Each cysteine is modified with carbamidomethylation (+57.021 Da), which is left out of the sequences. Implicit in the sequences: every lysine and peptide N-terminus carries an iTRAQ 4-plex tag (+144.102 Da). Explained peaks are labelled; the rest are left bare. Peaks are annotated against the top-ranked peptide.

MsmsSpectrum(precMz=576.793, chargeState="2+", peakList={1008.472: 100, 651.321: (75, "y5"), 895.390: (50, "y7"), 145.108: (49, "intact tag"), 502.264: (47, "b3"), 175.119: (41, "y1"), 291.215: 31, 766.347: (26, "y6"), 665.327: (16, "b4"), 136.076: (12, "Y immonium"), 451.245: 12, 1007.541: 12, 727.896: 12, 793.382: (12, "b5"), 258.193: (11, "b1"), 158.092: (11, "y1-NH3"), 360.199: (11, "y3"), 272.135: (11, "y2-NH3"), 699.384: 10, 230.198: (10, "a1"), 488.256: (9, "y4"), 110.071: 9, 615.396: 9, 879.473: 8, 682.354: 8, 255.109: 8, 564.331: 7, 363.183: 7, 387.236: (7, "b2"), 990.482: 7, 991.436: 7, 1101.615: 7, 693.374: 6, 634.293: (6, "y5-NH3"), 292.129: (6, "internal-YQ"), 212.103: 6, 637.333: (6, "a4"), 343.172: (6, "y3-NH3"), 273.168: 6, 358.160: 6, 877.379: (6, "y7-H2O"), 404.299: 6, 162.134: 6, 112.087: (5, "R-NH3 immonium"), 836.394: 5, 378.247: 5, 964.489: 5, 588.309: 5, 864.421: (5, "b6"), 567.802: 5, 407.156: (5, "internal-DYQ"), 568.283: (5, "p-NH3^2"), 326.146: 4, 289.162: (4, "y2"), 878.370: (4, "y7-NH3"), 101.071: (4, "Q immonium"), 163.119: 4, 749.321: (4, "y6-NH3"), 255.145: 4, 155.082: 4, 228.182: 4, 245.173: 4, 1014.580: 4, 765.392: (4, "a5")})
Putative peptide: LEDYQANR
Est. probability: 0.99
Other candidates: none in contention
PTMs: only the fixed ones | Elemental formula: C46[13C]3H77N14[15N]O17 | Monoisotopic mass: 1151.5693 Da

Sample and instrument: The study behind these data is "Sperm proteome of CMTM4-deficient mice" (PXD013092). The sample comes from Mus musculus. The sample: material: sperm; itraq mix: Cmtm4 knockout and wild type. Digestion of the proteins employed trypsin. Acquisition instrument: Q Exactive.